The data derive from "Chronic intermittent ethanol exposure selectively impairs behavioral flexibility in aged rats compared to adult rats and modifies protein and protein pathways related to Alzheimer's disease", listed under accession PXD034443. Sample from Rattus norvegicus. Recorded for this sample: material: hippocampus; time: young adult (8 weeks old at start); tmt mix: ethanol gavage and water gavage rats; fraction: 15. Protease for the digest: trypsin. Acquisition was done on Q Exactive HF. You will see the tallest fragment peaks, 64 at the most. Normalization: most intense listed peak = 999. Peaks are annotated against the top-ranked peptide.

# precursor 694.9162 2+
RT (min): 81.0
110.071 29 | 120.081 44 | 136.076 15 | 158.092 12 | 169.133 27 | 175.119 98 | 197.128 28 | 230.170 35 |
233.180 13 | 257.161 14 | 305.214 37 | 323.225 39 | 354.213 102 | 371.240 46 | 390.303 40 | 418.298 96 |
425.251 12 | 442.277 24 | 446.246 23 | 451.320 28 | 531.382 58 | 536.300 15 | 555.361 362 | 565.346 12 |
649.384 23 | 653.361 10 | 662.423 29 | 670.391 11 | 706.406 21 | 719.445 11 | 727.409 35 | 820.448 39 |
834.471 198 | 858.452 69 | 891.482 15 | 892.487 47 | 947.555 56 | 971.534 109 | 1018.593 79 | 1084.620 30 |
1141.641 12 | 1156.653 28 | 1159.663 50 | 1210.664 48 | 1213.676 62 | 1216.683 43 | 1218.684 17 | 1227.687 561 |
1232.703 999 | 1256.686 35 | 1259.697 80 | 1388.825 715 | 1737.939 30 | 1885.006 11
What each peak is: 158.092 = y1-NH3+, 175.119 = y1+, 257.161 = y2-NH3+, 305.214 = whole tag, 354.213 = y3-NH3+, 371.240 = y3+, 390.303 = a1+, 418.298 = b1+, 425.251 = y4-NH3+, 442.277 = y4+, 531.382 = b2+, 555.361 = y5+, 653.361 = y6-NH3+, 662.423 = b3+, 670.391 = y6+, 719.445 = b4+, 727.409 = y7+, 834.471 = b5+, 858.452 = y8+, 947.555 = b6+, 971.534 = y9+, 1018.593 = b7+, 1388.825 = prec+
Possible identities:
* (+304.21)-LLMGDLAPVR (confidence 99%)
Calculated monoisotopic mass: 1387.8182 Da
Error: -0.3 ppm
Share of listed intensity explained: 47%
Backbone bonds with an ion: 8 of 9
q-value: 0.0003
Protein: ATP-binding cassette sub-family F member 3 (Abcf3, Q66H39)
Species: Rattus norvegicus
Neutral mass: 1387.818 Da
Order not fixed by the main ion series: P8-V9